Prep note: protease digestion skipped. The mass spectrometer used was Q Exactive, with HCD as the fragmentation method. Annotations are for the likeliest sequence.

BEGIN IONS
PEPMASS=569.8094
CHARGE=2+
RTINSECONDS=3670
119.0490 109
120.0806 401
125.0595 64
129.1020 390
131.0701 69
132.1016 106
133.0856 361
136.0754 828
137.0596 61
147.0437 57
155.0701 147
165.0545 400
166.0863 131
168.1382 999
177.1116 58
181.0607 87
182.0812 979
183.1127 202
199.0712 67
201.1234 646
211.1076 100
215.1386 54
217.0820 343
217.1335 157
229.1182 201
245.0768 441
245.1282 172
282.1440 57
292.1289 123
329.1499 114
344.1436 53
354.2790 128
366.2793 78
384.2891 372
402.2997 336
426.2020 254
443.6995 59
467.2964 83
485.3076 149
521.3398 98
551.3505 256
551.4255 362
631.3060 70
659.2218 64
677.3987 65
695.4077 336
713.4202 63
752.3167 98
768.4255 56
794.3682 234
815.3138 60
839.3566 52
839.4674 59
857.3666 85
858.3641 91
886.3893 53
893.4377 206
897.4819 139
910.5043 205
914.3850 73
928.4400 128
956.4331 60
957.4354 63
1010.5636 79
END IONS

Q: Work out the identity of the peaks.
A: 120.08 -> immonium F | 136.08 -> immonium Y | 182.08 -> y1 | 201.12 -> a2 | 211.11 -> b2-H2O | 229.12 -> b2 | 282.14 -> b3-H2O | 329.15 -> y2 | 426.20 -> y3 | 695.41 -> b7-H2O | 713.42 -> b7 | 768.43 -> y6 | 839.47 -> y7 | 910.50 -> y8

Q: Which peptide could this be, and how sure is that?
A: EVAAKTLPFY (confident)